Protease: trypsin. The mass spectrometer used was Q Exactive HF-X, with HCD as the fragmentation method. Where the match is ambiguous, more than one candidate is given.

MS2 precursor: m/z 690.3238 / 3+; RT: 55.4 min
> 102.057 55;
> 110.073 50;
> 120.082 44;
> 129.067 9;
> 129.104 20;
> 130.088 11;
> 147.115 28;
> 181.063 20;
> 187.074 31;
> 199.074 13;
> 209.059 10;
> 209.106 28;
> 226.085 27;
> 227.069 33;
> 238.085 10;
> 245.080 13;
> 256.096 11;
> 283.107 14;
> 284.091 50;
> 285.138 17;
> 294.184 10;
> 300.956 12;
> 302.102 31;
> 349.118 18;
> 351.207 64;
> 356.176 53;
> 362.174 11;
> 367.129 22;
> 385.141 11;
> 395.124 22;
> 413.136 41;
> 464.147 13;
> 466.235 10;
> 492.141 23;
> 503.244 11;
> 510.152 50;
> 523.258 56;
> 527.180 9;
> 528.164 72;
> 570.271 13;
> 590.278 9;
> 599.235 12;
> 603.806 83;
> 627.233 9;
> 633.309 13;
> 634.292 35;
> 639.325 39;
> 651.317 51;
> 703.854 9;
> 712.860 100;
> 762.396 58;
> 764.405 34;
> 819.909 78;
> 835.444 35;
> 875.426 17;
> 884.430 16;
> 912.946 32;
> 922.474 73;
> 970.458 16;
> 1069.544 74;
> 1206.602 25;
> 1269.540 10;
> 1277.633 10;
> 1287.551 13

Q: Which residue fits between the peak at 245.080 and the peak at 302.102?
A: Observed difference: 57.022. Matching residue: glycine (G). Residue mass: 57.021.

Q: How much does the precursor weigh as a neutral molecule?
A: 2067.950 Da, where the mass equals 3 times (m/z − 1.00728).

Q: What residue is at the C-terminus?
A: Lysine (K)

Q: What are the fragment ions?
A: 147.115 (y(1)), 294.184 (y(2)), 351.207 (y(3)), 466.235 (y(4)), 523.258 (y(5)), 651.317 (y(6)), 764.405 (y(7)), 835.444 (y(8)), 922.474 (y(9)), 1069.544 (y(10)), 1206.602 (y(11)), 603.806 (y(11)²⁺), 1277.633 (y(12)), 639.325 (y(12)²⁺), 712.860 (y(13)²⁺), 762.396 (y(14)²⁺), 819.909 (y(15)²⁺), 884.430 (y(16)²⁺), 912.946 (y(17)²⁺), 970.458 (y(18)²⁺), 245.080 (b(2)), 302.102 (b(3)), 129.104 (y(1)-H2O), 130.088 (y(1)-NH3), 633.309 (y(6)-H2O), 634.292 (y(6)-NH3), 703.854 (y(13)-H2O²⁺), 875.426 (y(16)-H2O²⁺), 227.069 (b(2)-H2O), 284.091 (b(3)-H2O), 413.136 (b(4)-H2O), 528.164 (b(5)-H2O), 627.233 (b(6)-H2O), 1287.551 (b(12)-H2O), 102.057 (a(1)), 187.074 (internal GE), 209.106 (internal AH), 285.138 (internal HF), 356.176 (internal FAH), 362.174 (internal DVF), 503.244 (internal FAHF), 110.073 (imm(H)), 120.082 (imm(F))

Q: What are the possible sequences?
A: EN[Deamidated]GEDVFAHFSAIQGDGFK, probability 98%